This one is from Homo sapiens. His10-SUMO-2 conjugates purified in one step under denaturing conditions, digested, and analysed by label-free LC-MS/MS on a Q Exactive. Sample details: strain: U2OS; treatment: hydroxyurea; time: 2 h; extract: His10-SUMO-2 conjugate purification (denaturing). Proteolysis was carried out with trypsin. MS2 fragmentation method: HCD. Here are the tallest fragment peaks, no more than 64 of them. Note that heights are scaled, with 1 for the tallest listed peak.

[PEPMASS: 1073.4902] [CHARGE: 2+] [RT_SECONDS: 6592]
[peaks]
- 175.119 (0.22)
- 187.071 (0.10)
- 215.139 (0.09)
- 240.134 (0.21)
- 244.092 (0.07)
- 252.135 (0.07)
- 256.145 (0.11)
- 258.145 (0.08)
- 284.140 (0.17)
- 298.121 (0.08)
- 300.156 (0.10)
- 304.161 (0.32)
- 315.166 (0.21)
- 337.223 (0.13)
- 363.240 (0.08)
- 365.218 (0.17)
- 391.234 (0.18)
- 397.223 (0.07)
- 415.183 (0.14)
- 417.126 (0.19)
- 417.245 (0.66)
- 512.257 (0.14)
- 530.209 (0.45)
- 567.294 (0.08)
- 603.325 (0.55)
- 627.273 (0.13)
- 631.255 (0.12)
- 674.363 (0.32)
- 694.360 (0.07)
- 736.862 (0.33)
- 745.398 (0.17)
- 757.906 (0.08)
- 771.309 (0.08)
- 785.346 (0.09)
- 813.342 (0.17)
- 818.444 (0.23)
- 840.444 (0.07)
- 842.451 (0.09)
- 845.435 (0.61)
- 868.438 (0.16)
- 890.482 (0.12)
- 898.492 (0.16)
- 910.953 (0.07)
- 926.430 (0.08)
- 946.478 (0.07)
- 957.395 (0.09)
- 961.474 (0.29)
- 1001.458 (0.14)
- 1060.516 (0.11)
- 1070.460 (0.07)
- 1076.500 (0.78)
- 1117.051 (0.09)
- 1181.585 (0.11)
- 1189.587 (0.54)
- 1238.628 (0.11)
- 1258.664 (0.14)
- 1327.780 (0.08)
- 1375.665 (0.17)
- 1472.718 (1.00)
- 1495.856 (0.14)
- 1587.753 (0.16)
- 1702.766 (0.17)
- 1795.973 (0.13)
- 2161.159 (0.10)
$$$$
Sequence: (carb)-TLGEDDPWLDDTAAWIER [high]
Molecular formula: C94H136N24O34
Error: +0.4 ppm
Protein match: U4/U6.U5 tri-snRNP-associated protein 1 (SART1, O43290)
Species: Homo sapiens
Precursor neutral mass: 2144.966 Da
Order taken from the database: D11-T12
Fragment ions:
y12+	1472.72
y9+	1076.50
y3+	417.25
y4+	603.33
y10+	1189.59
y12++	736.86
y5+	674.36
y2+	304.16
y8+	961.47
y1+	175.12
b2-H2O+	240.13
b3+	315.17
int GEDD	417.13
y11+	1375.67
int PW	284.14
y6+	745.40
y14+	1702.77
y13+	1587.75
int LGED	415.18
y17++	1001.46
int PWLDD	627.27
int PW-CO	256.15
int LGE	300.16
int GE	187.07
b8+	957.40
b2+	258.15
b7+	771.31
int PWL	397.22